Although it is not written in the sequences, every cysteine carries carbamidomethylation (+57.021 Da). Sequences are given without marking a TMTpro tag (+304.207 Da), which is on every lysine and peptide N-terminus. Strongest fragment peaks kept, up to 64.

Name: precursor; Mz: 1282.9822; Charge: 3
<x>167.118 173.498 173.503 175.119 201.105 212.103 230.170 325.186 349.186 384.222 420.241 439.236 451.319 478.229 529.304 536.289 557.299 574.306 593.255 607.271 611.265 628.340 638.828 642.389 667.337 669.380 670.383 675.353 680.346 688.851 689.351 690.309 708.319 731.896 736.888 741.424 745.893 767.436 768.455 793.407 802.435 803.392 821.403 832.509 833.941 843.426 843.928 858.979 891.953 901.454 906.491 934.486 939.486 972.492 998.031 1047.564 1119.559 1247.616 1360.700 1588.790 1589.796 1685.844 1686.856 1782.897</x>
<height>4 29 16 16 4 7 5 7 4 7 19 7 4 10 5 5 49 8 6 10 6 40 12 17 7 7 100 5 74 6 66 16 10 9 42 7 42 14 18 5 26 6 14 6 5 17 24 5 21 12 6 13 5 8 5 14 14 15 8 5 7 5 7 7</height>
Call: DHLPPPGEETLILMCGPPPMIQFACLPNLER
Posterior probability: 99%
Chemical formula: C165[13C]7H273N41[15N]2O48S4 | Precursor mass error: -1.4 ppm | Explained intensity: 77% | Protein: NADH-cytochrome b5 reductase 3 (Cyb5r3, P20070) | Taxon: Rattus norvegicus | Observed mass: 3845.925 Da | Order not fixed by the main ion series: P5-E8, M14-G16, P19-M20, P27-E30
Identified fragments:
175.119,y1+
212.103,int. PN
325.186,int. LPN
349.186,int. PPPG
384.222,b4++
420.241,b1+
439.236,int. PPMI
478.229,int. PPPGE
529.304,a2+
536.289,int. PPPMI
557.299,b2+
574.306,b8++
607.271,int. PPPGEE
611.265,int. PPGEET
628.340,y5+
638.828,b9++
642.389,a3+
670.383,b3+
680.346,b10-H2O++
689.351,b10++
736.888,b11-H2O++
741.424,y6+
745.893,b11++
767.436,b4+
802.435,b12++
843.426,y14++
843.928,y14++ M+1
858.979,b13++
891.953,y15++
901.454,y7+
972.492,y8+
1119.559,y9+
1247.616,y10+
1360.700,y11+
1588.790,y13+
1589.796,y13+ M+1
1685.844,y14+
1686.856,y14+ M+1
1782.897,y15+

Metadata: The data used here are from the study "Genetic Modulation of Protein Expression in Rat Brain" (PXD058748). Organism: Rattus norvegicus. Cleavage enzyme: trypsin. MS instrument: Orbitrap Fusion | fragmentation: HCD.